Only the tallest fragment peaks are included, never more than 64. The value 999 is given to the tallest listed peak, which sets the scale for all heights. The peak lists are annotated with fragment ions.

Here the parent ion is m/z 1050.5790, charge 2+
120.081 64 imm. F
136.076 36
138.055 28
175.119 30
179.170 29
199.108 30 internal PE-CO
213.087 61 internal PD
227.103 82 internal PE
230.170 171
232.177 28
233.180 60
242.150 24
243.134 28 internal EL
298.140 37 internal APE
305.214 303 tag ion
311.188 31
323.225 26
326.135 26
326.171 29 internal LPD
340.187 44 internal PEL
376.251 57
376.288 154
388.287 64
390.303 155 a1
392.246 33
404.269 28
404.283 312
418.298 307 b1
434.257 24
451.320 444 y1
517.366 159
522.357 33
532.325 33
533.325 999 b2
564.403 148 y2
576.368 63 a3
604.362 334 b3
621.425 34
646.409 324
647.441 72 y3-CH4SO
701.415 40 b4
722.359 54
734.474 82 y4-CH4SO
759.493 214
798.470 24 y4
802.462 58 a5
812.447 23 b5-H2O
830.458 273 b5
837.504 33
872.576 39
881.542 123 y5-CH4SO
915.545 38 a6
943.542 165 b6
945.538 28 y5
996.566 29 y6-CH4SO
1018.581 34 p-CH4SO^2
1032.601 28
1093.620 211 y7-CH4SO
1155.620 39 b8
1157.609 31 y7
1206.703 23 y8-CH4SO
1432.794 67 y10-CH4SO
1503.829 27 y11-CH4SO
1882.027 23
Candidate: (+304.21)-LDAPELPDFSM(+15.99)LK(+304.21), probability 99%
Modified residues: a TMTpro tag on the N-terminus, oxidation on M11 and a TMTpro tag on K13
Elemental formula: C83[13C]14H156N16[15N]4O28S
Calculated monoisotopic mass: 2099.1470 Da
Precursor error: -1.7 ppm
Bonds covered: 10 of 12
Source protein: Vacuolar protein sorting-associated protein 33B (Vps33b, Q63616)
Taxon: Rattus norvegicus
Measured neutral mass: 2099.143 Da
Residues the ladder does not order: P7-D8, S10-M11

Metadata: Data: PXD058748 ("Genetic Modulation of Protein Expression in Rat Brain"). Taxon: Rattus norvegicus. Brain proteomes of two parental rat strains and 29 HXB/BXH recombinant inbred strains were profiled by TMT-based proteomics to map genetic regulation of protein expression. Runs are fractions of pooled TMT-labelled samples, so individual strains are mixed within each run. Sample conditions: material: whole brain. Proteins were proteolysed with trypsin. The fragmentation method was HCD, and the measurements were made on Orbitrap Fusion.